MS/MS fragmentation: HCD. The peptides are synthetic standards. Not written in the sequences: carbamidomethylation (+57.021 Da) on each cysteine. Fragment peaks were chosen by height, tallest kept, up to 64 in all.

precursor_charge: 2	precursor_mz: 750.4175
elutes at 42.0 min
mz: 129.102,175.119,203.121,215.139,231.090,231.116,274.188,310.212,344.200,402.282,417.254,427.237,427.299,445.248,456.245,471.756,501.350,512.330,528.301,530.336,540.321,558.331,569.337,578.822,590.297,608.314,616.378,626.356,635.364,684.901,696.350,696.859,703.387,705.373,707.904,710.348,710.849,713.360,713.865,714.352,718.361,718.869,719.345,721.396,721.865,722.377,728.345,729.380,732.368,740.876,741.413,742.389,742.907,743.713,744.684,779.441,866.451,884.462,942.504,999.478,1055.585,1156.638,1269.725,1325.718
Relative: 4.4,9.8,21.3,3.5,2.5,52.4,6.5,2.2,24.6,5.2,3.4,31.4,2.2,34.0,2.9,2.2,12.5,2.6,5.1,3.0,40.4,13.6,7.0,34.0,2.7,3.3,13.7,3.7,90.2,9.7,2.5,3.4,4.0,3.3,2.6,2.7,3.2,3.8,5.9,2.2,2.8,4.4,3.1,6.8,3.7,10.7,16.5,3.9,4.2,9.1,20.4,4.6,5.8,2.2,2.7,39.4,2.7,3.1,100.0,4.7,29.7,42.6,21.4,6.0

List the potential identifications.
MVITIYYDVKVR
How sure: 0.99

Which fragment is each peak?
y1	175.12
y2	274.19
y3	402.28
y4	501.35
y5	616.38
y6	779.44
y7	942.50
y7++	471.76
y8	1055.59
y8++	528.30
y9	1156.64
y9++	578.82
y10	1269.73
y10++	635.36
y11++	684.90
b2	231.12
b3	344.20
b4	445.25
b5	558.33
b6	721.40
b7	884.46
b8	999.48
b11	1325.72
y10-H2O++	626.36
b4-H2O	427.24
b5-H2O	540.32
b6-H2O	703.39
b7-H2O	866.45
a2	203.12
a4	417.25
a5	530.34
p-H2O++	741.41
int. IT	215.14

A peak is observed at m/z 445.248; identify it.
m/z 445.248 is labelled b4, which refers to the first 4 residues (MVIT), charge 1+.

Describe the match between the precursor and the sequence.
Referenced to the computed m/z of 750.4182, the error is -0.9 ppm.

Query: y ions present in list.
y1, y2, y3, y4, y5, y6, y7, y8, y9, y10 and y11.